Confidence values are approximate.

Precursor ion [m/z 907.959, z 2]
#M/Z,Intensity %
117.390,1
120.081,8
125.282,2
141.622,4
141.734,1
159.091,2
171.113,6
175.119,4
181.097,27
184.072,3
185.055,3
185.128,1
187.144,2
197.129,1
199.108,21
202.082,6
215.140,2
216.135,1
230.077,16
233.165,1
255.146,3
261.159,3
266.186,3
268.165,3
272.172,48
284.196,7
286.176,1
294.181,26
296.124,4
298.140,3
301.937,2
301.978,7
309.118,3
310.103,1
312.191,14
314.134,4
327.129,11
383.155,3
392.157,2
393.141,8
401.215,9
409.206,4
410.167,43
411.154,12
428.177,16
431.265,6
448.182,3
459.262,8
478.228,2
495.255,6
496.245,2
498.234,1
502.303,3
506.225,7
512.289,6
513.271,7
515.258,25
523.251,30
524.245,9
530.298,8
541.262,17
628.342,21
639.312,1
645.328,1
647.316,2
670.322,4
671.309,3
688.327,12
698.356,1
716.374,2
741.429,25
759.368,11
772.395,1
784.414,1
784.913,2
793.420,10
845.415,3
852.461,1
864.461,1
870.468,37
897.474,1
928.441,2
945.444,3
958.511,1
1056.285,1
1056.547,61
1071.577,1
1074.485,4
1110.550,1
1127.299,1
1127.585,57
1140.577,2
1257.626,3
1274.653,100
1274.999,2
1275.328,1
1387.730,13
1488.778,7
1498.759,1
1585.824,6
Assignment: NDPTIFAWELINEPR - firm
Calculated monoisotopic mass: 1813.8999 Da | Share of listed intensity explained: 86%
Labelled peaks: 120.081: immonium F, 159.091: immonium W, 171.113: int. PT-CO, 175.119: y1, 181.097: int. PT-H2O, 187.144: int. TI-CO, 197.129: int. TI-H2O, 199.108: int. PT, 202.082: a2, 215.140: int. TI, 230.077: b2, 233.165: int. IF-CO, 255.146: y2-NH3, 261.159: int. IF, 272.172: y2, 294.181: int. PTI-H2O, 296.124: int. DPT-H2O, 309.118: b3-H2O, 310.103: b3-NH3, 312.191: int. PTI, 314.134: int. DPT, 327.129: b3, 401.215: y3, 410.167: b4-H2O, 411.154: b4-NH3, 428.177: b4, 459.262: int. PTIF, 498.234: y4-NH3, 513.271: a5, 515.258: y4, 523.251: b5-H2O, 530.298: int. PTIFA, 541.262: b5, 628.342: y5, 670.322: b6-H2O, 671.309: b6-NH3, 688.327: b6, 716.374: int. PTIFAW, 741.429: y6, 759.368: b7, 784.414: y13-H2O^2, 784.913: y13-NH3^2, 793.420: y13^2, 852.461: y7-H2O, 870.468: y7, 945.444: b8, 1056.547: y8, 1074.485: b9, 1110.550: y9-NH3, 1127.585: y9, 1257.626: y10-NH3, 1274.653: y10, 1387.730: y11, 1488.778: y12, 1585.824: y13

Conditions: The sample was prepared from Arabidopsis thaliana. Experimental condition: strain: Columbia-0; genotype: wild type. Digestion: trypsin. Recorded with HCD fragmentation (instrument: Q Exactive HF).